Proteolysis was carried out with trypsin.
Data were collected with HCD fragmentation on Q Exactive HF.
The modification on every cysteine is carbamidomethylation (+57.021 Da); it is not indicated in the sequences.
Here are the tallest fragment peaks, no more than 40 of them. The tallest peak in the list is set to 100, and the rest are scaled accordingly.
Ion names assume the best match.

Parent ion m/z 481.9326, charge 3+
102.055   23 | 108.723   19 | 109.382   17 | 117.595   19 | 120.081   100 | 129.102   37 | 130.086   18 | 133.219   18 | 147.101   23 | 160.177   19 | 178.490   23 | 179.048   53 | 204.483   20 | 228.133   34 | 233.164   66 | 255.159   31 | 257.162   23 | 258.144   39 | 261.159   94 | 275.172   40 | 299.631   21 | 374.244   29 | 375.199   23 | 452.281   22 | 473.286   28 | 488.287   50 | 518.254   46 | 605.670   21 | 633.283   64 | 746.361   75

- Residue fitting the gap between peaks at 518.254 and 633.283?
  Measured gap 115.029 versus residue mass 115.027: a match to aspartate (D).

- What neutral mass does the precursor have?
  Multiplying (m/z − 1.00728) by 3 gives a neutral mass of 1442.776 Da.

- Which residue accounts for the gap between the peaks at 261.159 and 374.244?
  Delta = 113.085; match: leucine or isoleucine (L/I) (residue mass 113.084).

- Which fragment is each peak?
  {"F immonium": 120.081, "b2": 261.159, "y6": 746.361, "a2": 233.164, "y5": 633.283, "b4": 488.287, "y4": 518.254, "y2": 275.172, "y2-NH3": 258.144, "y1-H2O": 129.102, "int. LN": 228.133, "b3": 374.244, "y2-H2O": 257.162, "E immonium": 102.055, "y1-NH3": 130.086}

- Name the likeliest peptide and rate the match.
  FILNPLIDNEQK (confidence 99%)

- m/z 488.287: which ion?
  The ion at m/z 488.287 is b4, corresponding to the first 4 residues (FILN), charge 1+.